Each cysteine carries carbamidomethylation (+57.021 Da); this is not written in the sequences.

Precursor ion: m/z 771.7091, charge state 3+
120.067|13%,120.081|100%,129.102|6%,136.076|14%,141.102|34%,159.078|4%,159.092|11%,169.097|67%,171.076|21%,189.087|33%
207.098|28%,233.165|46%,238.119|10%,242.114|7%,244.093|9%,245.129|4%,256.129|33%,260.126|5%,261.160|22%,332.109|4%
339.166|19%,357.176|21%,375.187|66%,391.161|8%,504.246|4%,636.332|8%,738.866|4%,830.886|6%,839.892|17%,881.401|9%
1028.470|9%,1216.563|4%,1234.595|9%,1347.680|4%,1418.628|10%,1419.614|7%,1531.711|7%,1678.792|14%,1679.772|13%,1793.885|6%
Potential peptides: {"LFDQFFGEHLLESDLFPAST": "high, 90%"}
Theoretical neutral mass: 2312.1001 Da; Precursor error: +2.3 ppm; Intensity explained: 79%; Backbone bonds with an ion: 9 of 19; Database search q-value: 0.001; Protein: Alpha-crystallin B chain (CRYAB, P02510); Location: 23-42; Residues the ladder does not order: L1-F2, D3-Q4, F5-L10, S13-D14, L15-F16, P17-A18
Annotation: imm F 120.081; PA internal 169.097; y4 375.187; a2 233.165; PA-CO internal 141.102; y2-H2O 189.087; PAS internal 256.129; y2 207.098; b2 261.160; y4-H2O 357.176; b14++ 839.892; b14 1678.792; y1 120.067; PAS-H2O internal 238.119; b10 1234.595; DQ internal 244.093; FDQ internal 391.161; b14-H2O++ 830.886; y3-H2O 260.126; AS internal 159.078; ESD internal 332.109; b11 1347.680; b12++ 738.866; b4 504.246; FP internal 245.129

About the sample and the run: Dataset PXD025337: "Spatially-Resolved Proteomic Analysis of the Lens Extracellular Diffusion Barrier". Sample species: Bos taurus. The enzyme used for digestion was trypsin. Recorded with HCD fragmentation (instrument: Q Exactive Plus).